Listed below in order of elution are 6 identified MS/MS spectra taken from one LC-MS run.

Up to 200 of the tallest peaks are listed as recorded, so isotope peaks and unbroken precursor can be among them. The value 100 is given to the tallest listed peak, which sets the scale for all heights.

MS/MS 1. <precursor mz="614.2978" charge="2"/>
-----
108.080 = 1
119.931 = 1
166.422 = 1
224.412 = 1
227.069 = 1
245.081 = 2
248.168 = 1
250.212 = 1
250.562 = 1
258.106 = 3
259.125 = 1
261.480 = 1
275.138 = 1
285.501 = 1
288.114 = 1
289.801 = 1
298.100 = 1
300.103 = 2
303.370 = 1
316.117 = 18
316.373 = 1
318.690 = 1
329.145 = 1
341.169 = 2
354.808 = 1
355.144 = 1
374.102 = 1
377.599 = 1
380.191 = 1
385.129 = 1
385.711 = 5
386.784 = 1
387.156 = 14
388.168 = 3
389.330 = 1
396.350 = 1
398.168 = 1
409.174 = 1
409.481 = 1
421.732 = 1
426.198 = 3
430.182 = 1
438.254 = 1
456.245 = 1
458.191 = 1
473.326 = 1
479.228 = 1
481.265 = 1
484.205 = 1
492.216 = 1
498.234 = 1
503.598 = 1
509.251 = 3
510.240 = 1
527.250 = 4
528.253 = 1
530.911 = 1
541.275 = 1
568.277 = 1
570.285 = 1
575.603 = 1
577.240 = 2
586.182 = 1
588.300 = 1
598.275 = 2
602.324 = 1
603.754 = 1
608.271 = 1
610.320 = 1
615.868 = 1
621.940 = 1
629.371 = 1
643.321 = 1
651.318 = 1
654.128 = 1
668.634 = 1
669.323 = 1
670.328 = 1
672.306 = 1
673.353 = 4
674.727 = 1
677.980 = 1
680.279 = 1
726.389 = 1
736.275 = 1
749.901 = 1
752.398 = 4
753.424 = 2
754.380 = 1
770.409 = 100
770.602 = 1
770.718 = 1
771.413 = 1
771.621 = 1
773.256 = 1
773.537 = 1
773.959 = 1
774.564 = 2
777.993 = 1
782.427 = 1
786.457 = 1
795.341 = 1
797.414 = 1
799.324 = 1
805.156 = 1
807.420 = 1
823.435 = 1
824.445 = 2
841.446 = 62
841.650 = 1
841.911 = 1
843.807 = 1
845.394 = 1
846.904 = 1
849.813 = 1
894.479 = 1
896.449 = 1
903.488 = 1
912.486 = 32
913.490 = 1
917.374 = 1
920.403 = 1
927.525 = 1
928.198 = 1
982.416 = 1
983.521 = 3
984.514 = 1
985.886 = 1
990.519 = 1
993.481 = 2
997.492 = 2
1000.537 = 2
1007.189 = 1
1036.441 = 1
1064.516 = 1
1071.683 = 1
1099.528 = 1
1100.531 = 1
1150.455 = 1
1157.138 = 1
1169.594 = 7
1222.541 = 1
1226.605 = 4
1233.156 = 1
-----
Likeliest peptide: (ac)-SDAAAPAQETPK
Estimated confidence: 0.90
Backbone bonds with an ion: 6 of 11; Order taken from the database: S1-D2, Q8-K12
What each peak is:
mz,ion
602.324,y5
673.353,y6
770.409,y7
385.711,y7++
841.446,y8
912.486,y9
983.521,y10
245.081,b2
316.117,b3
387.156,b4
458.191,b5
456.245,y4-H2O
752.398,y7-H2O
823.435,y8-H2O
894.479,y9-H2O
541.275,y11-NH3++
227.069,b2-H2O
298.100,b3-H2O
608.271,b7-H2O
527.250,int(PAQET)
528.253,int(PAQET) isotope
771.413,y7 isotope
913.490,y9 isotope

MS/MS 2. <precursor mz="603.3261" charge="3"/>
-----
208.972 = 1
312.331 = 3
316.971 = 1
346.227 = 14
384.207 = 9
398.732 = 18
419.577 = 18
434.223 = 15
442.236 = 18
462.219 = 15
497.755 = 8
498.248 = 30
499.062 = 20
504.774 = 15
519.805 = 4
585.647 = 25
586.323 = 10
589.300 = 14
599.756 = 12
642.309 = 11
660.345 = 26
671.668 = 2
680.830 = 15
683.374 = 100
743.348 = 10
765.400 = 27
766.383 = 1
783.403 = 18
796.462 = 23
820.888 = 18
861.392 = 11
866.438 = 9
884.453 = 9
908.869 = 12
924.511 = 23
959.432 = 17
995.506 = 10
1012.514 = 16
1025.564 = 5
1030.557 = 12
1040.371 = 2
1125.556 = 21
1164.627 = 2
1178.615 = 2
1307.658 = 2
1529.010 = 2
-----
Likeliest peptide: TTVHATTATQLPVDGPAK
Estimated confidence: 0.90
Backbone bonds with an ion: 5 of 17; Order taken from the database: T1-A8, V13-K18
What each peak is:
mz,ion
586.323,y6
683.374,y7
796.462,y8
398.732,y8++
924.511,y9
1025.564,y10
783.403,b8
884.453,b9
1012.514,b10
504.774,y10-NH3++
765.400,b8-H2O
866.438,b9-H2O
497.755,b10-H2O++
498.248,b10-NH3++

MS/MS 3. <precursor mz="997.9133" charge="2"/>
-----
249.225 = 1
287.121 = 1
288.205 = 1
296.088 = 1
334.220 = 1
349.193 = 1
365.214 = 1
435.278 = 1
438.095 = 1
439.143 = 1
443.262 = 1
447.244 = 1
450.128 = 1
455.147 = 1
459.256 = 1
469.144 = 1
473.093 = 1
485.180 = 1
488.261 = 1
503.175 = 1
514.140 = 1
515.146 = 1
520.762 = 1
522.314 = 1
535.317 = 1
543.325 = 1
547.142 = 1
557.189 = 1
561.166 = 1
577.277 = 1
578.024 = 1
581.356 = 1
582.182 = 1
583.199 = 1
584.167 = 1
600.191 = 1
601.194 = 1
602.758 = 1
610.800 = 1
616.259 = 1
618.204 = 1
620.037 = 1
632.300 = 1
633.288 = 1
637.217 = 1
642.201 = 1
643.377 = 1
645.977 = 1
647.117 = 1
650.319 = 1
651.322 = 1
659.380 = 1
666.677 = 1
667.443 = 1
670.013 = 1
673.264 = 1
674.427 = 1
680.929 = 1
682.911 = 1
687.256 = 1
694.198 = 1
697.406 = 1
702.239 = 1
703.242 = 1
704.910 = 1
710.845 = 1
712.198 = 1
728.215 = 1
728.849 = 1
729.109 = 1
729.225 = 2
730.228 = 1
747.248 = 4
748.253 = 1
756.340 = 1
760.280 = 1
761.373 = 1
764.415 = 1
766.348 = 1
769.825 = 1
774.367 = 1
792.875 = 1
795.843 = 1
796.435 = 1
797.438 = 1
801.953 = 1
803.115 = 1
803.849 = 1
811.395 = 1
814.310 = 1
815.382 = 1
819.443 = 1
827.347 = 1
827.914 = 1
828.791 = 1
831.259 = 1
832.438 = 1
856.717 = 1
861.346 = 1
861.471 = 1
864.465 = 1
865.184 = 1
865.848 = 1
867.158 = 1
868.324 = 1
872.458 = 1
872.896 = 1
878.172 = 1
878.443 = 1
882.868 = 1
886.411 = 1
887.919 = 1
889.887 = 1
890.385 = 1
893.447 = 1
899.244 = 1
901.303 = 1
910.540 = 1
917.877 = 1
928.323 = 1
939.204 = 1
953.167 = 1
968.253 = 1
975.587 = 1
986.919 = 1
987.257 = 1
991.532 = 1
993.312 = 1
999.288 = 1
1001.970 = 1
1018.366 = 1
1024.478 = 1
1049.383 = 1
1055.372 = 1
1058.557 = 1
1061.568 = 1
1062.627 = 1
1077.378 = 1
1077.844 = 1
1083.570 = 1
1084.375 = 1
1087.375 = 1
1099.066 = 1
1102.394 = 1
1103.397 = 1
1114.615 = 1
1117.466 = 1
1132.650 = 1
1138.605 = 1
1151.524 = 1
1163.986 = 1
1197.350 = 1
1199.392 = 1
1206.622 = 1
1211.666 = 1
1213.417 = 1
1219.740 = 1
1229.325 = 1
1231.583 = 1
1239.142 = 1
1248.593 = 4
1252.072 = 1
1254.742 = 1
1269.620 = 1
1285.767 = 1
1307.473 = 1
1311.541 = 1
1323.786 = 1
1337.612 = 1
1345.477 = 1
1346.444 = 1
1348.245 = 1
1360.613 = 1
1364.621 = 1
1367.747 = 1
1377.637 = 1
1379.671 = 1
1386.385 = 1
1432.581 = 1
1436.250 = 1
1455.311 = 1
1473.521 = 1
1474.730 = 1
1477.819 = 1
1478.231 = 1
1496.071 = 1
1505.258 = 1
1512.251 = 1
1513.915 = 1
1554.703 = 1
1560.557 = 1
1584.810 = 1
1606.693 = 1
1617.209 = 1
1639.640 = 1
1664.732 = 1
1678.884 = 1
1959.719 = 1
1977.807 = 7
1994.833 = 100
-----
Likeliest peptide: SEDGNDEPEEENQSFLR
Estimated confidence: 0.90
Backbone bonds with an ion: 12 of 16; Order taken from the database: S1-E2, D3-G4, L16-R17
What each peak is:
mz,ion
288.205,y2
435.278,y3
522.314,y4
764.415,y6
893.447,y7
1151.524,y9
1248.593,y10
1377.637,y11
1606.693,y13
803.849,y13++
889.887,y15++
503.175,b5
618.204,b6
747.248,b7
1102.394,b10
1345.477,b12
1473.521,b13
1560.557,b14
1231.583,y10-NH3
1360.613,y11-NH3
600.191,b6-H2O
729.225,b7-H2O
1084.375,b10-H2O
1213.417,b11-H2O
1994.833,p
601.194,b6-H2O isotope
730.228,b7-H2O isotope
748.253,b7 isotope
890.385,y15++ isotope
1103.397,b10 isotope

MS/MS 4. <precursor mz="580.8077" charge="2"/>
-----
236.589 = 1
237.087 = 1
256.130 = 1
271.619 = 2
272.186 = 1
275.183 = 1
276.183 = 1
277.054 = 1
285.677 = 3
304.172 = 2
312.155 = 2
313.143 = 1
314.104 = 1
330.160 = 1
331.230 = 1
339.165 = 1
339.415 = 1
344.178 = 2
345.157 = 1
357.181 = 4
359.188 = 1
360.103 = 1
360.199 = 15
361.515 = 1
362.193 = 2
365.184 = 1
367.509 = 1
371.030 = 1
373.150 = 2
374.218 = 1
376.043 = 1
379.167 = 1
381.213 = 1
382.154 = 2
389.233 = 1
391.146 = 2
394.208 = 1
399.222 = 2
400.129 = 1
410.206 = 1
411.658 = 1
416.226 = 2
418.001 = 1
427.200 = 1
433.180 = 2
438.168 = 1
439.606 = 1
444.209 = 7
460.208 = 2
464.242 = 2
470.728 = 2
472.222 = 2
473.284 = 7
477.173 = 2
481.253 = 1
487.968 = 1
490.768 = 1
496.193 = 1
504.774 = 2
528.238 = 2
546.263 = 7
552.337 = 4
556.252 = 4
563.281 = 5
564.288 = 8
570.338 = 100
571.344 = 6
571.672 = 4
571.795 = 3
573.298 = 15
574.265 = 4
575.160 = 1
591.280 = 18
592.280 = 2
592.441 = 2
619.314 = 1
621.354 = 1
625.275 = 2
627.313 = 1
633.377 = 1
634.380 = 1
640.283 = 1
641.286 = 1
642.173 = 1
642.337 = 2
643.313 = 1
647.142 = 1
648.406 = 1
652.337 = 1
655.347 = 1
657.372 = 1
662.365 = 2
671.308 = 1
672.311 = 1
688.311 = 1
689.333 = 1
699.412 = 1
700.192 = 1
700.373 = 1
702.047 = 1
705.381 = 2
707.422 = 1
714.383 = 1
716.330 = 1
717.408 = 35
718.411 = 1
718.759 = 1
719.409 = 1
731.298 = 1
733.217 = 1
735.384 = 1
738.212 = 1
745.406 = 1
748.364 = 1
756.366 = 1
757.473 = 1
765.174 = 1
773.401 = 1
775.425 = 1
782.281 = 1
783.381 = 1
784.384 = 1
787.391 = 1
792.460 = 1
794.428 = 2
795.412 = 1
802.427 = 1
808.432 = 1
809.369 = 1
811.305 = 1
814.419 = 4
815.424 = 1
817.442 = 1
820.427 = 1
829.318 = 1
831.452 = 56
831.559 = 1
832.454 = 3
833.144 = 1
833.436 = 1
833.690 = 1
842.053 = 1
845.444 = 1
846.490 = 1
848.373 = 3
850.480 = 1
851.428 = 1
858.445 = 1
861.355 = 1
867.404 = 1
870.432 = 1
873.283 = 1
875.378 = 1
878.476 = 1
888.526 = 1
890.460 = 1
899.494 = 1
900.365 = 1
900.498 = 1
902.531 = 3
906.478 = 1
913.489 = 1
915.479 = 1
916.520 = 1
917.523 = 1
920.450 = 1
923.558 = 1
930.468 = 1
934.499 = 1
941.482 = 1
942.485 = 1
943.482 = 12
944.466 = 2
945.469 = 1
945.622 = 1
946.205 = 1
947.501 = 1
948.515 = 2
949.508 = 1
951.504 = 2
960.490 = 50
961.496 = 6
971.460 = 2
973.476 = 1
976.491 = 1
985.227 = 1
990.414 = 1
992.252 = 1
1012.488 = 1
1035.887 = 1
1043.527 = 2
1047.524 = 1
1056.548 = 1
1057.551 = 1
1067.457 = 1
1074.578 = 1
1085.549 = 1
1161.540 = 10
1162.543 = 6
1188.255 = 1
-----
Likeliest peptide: SLENFPIGGAR
Estimated confidence: 0.99
Backbone bonds with an ion: 7 of 10; Order taken from the database: S1-L2, G9-R11
What each peak is:
mz,ion
360.199,y4
473.284,y5
570.338,y6
285.677,y6++
717.408,y7
831.452,y8
416.226,y8++
960.490,y9
330.160,b3
444.209,b4
591.280,b5
858.445,b8
700.373,y7-NH3
814.419,y8-NH3
1056.548,y10-NH3
312.155,b3-H2O
671.308,b6-NH3
563.281,a5
571.795,p-H2O++
571.344,y6 isotope
592.280,b5 isotope
672.311,b6-NH3 isotope
718.411,y7 isotope
815.424,y8-NH3 isotope
832.454,y8 isotope
961.496,y9 isotope
1057.551,y10-NH3 isotope

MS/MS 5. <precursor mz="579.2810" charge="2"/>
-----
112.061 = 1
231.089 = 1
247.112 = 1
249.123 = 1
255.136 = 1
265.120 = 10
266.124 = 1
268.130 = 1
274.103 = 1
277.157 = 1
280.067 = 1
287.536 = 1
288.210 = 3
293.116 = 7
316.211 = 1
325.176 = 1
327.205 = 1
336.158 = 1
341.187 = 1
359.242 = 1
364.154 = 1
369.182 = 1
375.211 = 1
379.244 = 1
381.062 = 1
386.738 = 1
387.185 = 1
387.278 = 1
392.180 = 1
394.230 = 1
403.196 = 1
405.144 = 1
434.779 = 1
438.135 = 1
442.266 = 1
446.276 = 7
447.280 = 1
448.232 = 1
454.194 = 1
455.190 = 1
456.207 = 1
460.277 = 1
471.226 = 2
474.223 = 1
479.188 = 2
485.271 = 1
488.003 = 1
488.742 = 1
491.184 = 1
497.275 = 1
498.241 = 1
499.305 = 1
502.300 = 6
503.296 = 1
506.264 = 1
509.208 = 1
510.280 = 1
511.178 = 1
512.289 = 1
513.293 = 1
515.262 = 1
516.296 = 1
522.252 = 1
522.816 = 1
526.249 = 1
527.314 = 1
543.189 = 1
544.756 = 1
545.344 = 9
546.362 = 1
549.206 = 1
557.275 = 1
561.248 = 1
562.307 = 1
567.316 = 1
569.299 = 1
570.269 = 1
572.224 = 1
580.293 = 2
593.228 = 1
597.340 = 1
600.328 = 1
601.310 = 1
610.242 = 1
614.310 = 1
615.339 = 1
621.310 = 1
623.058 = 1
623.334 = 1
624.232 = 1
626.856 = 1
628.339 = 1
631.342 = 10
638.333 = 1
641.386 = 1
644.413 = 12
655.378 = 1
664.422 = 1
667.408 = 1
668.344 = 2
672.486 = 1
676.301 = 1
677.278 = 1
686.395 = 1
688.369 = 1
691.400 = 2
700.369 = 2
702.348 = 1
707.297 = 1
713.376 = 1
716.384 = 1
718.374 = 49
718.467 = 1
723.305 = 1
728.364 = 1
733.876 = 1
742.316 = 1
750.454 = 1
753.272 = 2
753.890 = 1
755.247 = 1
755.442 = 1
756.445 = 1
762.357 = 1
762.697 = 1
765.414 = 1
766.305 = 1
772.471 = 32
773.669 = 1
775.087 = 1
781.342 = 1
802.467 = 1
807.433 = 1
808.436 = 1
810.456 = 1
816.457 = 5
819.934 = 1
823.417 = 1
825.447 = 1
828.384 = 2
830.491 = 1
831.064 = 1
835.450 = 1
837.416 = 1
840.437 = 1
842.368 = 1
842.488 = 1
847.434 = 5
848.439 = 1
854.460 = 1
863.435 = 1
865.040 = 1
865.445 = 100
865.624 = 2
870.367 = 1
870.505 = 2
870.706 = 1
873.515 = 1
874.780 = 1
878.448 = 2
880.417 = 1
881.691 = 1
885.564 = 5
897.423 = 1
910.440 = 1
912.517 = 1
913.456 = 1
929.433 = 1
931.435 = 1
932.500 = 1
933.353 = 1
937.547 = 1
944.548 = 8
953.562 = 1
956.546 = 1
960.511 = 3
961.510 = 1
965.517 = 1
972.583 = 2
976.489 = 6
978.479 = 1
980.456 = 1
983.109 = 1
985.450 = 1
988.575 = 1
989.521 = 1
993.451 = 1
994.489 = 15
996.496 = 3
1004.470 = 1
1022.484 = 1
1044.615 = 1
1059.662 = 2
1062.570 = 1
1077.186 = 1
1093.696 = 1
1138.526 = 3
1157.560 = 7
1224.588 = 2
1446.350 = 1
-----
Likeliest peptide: YEFSEDVLR
Estimated confidence: 0.99
Backbone bonds with an ion: 6 of 8; Order taken from the database: V7-R9
What each peak is:
mz,ion
387.278,y3
502.300,y4
631.342,y5
718.374,y6
865.445,y7
994.489,y8
293.116,b2
485.271,y4-NH3
614.310,y5-NH3
700.369,y6-H2O
847.434,y7-H2O
488.742,y8-H2O++
509.208,b4-H2O
753.272,b6-H2O
265.120,a2
570.269,p-H2O++
364.154,int(EFS)
266.124,a2 isotope
848.439,y7-H2O isotope

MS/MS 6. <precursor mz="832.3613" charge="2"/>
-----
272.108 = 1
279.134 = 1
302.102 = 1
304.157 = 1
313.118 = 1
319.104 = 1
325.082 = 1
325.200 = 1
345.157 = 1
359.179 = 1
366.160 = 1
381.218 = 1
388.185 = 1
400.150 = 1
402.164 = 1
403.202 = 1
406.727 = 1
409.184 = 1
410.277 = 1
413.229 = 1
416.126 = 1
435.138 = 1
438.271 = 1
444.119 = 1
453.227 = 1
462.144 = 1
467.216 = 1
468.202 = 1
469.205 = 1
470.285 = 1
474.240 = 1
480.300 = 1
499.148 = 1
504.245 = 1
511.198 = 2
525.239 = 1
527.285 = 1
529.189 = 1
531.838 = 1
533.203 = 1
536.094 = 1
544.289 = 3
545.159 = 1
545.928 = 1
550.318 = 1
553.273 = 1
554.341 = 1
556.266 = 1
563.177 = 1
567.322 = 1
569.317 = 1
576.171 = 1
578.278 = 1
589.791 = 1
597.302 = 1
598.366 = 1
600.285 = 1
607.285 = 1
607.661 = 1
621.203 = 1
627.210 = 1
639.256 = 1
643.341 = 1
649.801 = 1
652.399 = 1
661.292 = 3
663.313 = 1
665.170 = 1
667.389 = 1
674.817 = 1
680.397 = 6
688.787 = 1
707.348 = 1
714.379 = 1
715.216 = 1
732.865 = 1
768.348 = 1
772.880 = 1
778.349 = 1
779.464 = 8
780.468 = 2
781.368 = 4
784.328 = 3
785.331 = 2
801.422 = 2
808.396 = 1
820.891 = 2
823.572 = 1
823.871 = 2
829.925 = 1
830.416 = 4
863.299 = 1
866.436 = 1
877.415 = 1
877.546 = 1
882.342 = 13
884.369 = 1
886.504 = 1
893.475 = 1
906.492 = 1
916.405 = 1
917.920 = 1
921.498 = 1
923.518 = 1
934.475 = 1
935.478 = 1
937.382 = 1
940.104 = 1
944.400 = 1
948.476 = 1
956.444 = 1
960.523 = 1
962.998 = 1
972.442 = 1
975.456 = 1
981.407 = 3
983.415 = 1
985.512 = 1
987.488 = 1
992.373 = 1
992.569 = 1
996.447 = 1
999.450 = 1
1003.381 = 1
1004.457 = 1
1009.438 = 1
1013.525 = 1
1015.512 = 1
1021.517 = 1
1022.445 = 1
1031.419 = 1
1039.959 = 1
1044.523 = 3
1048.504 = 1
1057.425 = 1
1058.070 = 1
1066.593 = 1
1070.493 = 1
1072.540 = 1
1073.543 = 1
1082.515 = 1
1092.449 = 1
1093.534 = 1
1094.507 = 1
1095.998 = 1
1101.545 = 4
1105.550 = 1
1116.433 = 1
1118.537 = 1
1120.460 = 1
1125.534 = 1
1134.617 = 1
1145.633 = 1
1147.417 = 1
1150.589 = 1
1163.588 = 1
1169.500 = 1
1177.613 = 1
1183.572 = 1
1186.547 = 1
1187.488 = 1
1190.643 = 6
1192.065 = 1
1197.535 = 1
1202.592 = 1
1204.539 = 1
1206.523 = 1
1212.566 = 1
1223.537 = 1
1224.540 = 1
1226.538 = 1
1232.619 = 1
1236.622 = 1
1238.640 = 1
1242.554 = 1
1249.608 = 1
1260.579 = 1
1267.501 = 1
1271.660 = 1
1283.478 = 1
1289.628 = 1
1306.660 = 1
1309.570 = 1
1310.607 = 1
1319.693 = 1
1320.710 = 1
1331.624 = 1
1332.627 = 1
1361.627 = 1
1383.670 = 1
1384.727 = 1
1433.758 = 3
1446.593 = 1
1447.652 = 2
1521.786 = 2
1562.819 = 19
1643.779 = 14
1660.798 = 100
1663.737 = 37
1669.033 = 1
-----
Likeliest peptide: C(cam)GDETGGWSAVYSFK
Estimated confidence: 0.90
Backbone bonds with an ion: 10 of 14; Order taken from the database: C1-D3, S13-K15
What each peak is:
mz,ion
381.218,y3
544.289,y4
643.341,y5
714.379,y6
801.422,y7
987.488,y8
1044.523,y9
1101.545,y10
1202.592,y11
1331.624,y12
563.177,b5
863.299,b8
1120.460,b11
444.119,b4-H2O
545.159,b5-H2O
1003.381,b10-H2O
1092.449,a11
1332.627,y12 isotope

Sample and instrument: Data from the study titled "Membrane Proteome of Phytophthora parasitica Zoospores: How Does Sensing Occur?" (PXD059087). The sample was prepared from Phytophthora nicotianae. Flagella and cell bodies separated, membrane proteins enriched (Mem-PER kit), SDS-PAGE gel bands trypsin-digested, C18 desalted; nanoElute C18 Aurora column, timsTOF Pro, positive DDA-PASEF, PEAKS label-free quantification. Sample conditions: material: zoospore flagella membrane fraction; time: zoospore stage; medium: V8 liquid medium, then 2% water agar for 7 days, zoospores released in water; extract: membrane-enriched (Mem-PER), SDS-PAGE gel band in-gel tryptic digest. Digestion was done with trypsin. Instrument | timsTOF Pro.